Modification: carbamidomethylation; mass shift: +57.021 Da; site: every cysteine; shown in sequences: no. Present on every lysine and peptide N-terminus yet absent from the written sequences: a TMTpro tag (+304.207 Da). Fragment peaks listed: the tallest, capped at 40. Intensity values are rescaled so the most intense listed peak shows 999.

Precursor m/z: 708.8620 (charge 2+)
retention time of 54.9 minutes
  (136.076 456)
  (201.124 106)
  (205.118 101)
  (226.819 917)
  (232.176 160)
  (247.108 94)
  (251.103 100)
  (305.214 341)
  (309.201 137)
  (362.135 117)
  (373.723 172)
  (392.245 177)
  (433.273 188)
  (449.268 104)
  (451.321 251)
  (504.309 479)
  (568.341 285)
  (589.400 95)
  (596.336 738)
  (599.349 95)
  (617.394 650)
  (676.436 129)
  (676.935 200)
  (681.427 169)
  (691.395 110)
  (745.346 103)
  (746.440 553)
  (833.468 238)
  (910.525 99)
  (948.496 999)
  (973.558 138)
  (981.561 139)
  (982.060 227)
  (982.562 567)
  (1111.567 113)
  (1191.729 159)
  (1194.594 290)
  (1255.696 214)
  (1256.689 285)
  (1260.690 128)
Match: QALESDYTVS
ID confidence: very strong, 99%
Chemical formula: C55[13C]7H98N12[15N]2O23; Mass error: -0.7 ppm; Intensity explained: 42%; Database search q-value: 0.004; Protein: Putative hydrolase (Bd0978, Q6MP85); Protein positions: 196-205; Peptide ends: one end was not made by the enzyme; Order taken from the database: V9-S10
Peak annotations:
* 136.076 = imm(Y)
* 205.118 = y2
* 305.214 = tag ion
* 433.273 = b1
* 504.309 = b2
* 589.400 = a3
* 617.394 = b3
* 746.440 = b4
* 833.468 = b5
* 948.496 = b6
* 1111.567 = b7
* 1194.594 = b8-H2O

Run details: Proteins were digested with trypsin. Spectra were acquired on Orbitrap Fusion Lumos.